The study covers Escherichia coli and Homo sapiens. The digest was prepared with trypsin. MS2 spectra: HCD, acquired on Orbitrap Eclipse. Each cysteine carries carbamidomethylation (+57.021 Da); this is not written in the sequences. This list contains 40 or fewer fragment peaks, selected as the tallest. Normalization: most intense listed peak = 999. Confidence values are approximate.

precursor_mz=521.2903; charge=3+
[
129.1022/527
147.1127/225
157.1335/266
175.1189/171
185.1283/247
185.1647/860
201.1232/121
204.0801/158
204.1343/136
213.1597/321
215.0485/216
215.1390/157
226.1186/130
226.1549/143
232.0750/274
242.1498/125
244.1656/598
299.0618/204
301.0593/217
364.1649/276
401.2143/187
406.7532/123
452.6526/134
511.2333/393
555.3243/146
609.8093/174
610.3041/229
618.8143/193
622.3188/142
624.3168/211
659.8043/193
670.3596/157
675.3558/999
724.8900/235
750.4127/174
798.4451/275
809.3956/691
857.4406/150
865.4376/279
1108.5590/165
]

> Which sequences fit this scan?
1. LVIQDKN[+0.9840]KYNTPK, 0.99

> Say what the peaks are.
ion	m/z
y1-H2O+	129.1022
y1+	147.1127
a2+	185.1647
b2+	213.1597
y2-H2O+	226.1549
internal IQ	242.1498
y2+	244.1656
y10-H2O++	609.8093
y10-NH3++	610.3041
y10++	618.8143
y5+	622.3188
y11++	675.3558
y12++	724.8900
y6+	750.4127
y7+	865.4376
y9+	1108.5590

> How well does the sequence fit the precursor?
The calculated m/z comes out at 521.2910, for an error of -1.3 ppm.